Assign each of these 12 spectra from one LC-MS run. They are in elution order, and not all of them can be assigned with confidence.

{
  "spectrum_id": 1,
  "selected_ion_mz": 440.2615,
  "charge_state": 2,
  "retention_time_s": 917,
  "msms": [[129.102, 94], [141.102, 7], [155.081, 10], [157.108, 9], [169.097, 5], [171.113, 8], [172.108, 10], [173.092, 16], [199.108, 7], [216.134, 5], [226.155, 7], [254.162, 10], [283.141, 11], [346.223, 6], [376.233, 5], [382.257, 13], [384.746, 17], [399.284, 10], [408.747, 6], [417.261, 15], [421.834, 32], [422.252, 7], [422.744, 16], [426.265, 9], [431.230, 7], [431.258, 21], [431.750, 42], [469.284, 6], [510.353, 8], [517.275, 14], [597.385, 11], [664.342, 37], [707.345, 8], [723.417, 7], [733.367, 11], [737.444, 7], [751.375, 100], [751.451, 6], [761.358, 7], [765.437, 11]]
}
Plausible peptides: unassigned

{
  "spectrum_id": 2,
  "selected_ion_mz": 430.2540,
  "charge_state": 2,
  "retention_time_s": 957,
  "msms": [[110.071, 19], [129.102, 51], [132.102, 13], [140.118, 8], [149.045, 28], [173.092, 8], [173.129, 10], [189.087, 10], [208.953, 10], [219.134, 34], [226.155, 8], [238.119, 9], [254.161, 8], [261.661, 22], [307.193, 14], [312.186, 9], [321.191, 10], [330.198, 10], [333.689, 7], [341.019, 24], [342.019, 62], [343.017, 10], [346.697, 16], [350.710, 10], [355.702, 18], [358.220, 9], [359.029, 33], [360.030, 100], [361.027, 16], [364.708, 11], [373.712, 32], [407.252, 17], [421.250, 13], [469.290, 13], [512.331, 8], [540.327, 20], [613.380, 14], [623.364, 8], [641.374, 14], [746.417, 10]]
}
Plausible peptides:
* RPSKATSL (0.90)
Annotated peaks: 132.102 y1; 219.134 y2; 254.161 b2; 261.661 b5-H2O++; 312.186 b6-H2O++; 321.191 b6++; 355.702 b7-H2O++; 364.708 b7++; 421.250 parent-H2O++; 469.290 b4; 512.331 a5; 540.327 b5; 613.380 a6; 623.364 b6-H2O; 641.374 b6

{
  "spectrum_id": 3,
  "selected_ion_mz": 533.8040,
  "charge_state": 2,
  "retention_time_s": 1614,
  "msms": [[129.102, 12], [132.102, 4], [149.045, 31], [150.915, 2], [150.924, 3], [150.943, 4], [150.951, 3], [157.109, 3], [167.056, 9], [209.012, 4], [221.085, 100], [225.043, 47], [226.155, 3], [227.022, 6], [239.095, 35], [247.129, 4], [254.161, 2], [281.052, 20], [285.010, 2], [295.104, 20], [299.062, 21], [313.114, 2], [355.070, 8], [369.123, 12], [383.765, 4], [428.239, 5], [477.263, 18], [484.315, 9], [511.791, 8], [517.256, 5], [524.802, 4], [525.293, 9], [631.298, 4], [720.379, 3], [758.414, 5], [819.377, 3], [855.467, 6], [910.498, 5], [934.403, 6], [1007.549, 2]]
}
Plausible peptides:
* RPPRETPTL (0.45)
Annotated peaks: 132.102 y1; 254.161 b2; 524.802 parent-H2O++; 525.293 parent-NH3++; 720.379 b6-NH3; 910.498 y8
Likely also present: RTMQNTSDL, 2+, precursor 533.25. Ions: 247.129 y2; 517.256 b4; 631.298 b5; 819.377 b7; 934.403 b8

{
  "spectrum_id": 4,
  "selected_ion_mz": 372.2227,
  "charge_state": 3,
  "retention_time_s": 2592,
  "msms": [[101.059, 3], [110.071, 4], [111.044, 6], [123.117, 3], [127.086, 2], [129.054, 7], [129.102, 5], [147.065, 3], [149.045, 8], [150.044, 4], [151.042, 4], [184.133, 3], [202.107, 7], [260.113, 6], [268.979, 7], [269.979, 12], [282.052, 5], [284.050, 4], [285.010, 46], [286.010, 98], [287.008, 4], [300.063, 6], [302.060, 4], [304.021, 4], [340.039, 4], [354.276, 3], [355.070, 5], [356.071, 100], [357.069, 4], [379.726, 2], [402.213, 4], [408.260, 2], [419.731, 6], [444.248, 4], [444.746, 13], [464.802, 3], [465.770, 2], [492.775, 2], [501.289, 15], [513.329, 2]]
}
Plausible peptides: no confident match

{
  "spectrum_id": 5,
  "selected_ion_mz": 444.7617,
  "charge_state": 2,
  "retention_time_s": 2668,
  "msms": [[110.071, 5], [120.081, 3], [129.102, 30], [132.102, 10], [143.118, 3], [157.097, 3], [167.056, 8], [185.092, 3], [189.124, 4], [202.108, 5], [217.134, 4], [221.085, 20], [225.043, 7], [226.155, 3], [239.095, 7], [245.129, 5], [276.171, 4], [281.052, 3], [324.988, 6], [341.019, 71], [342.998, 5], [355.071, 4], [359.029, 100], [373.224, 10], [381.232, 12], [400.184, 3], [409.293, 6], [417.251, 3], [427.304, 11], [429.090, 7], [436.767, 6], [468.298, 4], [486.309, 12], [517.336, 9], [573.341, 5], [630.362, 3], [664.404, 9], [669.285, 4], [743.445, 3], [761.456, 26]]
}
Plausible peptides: none found

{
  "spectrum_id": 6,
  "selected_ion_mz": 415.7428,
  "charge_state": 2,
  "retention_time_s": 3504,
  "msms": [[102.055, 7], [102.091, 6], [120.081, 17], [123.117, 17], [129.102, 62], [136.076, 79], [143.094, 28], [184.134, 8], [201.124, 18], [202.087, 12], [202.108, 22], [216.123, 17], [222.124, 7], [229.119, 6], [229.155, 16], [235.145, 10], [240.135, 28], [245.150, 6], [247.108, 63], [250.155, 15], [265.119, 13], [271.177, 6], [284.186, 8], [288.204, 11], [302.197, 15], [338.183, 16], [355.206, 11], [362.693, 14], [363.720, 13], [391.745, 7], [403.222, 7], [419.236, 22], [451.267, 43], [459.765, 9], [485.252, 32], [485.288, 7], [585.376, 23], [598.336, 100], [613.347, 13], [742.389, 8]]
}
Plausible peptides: unidentified

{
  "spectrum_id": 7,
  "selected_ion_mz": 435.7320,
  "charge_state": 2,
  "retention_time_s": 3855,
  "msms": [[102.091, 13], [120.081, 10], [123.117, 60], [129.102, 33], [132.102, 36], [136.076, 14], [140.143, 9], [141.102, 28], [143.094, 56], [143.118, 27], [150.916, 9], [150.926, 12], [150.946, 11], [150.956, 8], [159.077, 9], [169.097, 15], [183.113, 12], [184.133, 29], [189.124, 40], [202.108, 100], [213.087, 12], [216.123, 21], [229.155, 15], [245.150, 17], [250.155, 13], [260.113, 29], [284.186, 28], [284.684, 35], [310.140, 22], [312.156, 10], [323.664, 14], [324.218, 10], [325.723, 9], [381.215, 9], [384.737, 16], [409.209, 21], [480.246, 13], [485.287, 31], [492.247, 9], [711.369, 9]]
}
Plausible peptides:
* APPDVTTGL (0.75)
Annotated peaks: 132.102 y1; 141.102 a2; 169.097 b2; 189.124 y2; 480.246 b5

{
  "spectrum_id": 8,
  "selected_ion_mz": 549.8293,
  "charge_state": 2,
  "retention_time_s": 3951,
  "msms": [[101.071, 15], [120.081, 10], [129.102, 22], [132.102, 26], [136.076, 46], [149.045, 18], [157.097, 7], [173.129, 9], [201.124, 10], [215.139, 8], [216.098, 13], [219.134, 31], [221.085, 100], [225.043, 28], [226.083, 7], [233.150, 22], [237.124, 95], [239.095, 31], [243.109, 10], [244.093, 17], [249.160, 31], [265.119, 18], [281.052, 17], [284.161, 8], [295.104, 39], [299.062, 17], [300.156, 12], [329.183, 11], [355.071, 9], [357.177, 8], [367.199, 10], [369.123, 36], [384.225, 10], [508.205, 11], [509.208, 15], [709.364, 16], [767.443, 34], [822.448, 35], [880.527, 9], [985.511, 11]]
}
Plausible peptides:
* SPVKINQISL (0.80)
Annotated peaks: 101.071 imm(Q); 132.102 y1; 157.097 a2; 201.124 y2-H2O; 219.134 y2; 284.161 b3; 384.225 b7++; 767.443 b7; 880.527 b8

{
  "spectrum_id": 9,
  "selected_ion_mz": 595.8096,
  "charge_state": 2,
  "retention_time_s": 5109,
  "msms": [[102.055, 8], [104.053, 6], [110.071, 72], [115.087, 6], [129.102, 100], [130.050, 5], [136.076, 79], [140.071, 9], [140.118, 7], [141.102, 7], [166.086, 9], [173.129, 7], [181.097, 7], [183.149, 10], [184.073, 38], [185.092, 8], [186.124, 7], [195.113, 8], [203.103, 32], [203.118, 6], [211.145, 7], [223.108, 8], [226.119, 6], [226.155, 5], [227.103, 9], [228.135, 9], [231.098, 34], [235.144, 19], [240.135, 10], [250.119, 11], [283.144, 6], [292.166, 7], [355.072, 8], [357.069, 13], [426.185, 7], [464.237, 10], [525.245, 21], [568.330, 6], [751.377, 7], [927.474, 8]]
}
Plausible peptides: no confident match

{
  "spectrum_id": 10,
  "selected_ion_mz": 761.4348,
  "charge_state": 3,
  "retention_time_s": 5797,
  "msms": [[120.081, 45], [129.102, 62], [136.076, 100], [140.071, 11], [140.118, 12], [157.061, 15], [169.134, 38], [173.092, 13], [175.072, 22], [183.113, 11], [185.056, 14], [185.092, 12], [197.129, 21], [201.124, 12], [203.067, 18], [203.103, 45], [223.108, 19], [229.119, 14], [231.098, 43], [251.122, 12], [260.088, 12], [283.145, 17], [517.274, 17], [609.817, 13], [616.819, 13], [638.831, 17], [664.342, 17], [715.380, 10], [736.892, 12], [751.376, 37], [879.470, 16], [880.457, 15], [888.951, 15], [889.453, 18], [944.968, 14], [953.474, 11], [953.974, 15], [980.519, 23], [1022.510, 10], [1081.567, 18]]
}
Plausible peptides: none found

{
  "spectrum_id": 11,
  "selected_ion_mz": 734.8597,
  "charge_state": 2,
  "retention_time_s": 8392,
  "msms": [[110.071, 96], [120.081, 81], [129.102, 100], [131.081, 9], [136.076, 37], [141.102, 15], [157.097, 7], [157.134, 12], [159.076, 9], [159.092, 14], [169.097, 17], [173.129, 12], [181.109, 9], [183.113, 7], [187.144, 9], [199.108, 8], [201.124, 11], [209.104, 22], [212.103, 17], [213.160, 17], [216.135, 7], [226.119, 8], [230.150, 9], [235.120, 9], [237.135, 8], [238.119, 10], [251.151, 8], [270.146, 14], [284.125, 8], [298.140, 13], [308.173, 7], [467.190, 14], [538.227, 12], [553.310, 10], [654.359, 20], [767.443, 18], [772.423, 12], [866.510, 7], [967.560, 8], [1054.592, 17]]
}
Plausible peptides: not identified

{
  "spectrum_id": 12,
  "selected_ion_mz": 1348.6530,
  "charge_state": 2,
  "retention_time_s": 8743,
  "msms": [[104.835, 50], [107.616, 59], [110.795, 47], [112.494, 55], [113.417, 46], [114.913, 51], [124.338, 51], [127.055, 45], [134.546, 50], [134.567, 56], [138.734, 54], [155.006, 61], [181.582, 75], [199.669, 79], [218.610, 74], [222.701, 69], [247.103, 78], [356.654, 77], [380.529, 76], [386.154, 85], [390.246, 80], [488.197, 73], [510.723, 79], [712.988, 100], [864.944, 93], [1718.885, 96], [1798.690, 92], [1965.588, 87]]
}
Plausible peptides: no peptide assigned

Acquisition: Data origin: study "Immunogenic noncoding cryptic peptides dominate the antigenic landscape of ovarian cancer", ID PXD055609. Taxon: Homo sapiens. Tumor tissue or ascites cells lysed in detergent buffer, precleared on Protein A-Sepharose, HLA class I-peptide complexes immunoaffinity-enriched, peptides eluted with 1% TFA and C18 stage-tip purified; LC-MS/MS on Orbitrap Eclipse, searched against RNA-seq-derived noncoding database. The sample: clinical group: metastatic ovarian cancer; extract: HLA class I immunopeptidome. Enzyme field: none; sample not digested. How were the spectra acquired? On Orbitrap Eclipse, using HCD.